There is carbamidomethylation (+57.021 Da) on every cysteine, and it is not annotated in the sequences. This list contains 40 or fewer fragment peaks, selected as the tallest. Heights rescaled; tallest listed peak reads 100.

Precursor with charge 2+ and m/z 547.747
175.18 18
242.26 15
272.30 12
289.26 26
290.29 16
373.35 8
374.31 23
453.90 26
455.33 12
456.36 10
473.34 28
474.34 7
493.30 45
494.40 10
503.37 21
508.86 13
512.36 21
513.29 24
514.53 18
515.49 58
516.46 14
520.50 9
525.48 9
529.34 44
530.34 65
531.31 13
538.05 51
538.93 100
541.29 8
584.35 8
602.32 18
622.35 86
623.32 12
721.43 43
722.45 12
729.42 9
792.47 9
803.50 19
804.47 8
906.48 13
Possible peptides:
* STNAVEGTCR (0.99)
Intensity explained: 49%
Backbone bonds with an ion: 6 of 9
Peptide ends: one end was not made by the enzyme
Order taken from the database: S1-T2, G7-C9
Fragment ions: 175.18 -> y1 | 374.31 -> b4 | 453.90 -> y8 2+ | 455.33 -> b5-H2O | 473.34 -> b5 | 474.34 -> b5 isotope | 493.30 -> y4 | 494.40 -> y4 isotope | 538.93 -> p-H2O 2+ | 584.35 -> b6-H2O | 602.32 -> b6 | 622.35 -> y5 | 623.32 -> y5 isotope | 721.43 -> y6 | 722.45 -> y6 isotope | 792.47 -> y7 | 906.48 -> y8

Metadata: Taxon: Magallana gigas. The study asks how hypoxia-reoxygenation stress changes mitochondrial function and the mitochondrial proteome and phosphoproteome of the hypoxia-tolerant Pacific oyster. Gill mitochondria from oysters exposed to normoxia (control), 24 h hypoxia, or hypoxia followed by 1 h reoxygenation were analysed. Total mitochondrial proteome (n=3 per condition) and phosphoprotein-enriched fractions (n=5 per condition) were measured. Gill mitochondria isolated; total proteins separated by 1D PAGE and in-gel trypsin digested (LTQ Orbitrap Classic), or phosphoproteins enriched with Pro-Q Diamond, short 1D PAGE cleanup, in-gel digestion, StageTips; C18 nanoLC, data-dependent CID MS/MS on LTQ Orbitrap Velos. The sample: material: gill mitochondria; extract: phosphoprotein-enriched mitochondrial proteins. The sample was digested using trypsin. The spectra were recorded with CID fragmentation. Low-resolution MS/MS; allow 0.5 m/z on fragment masses.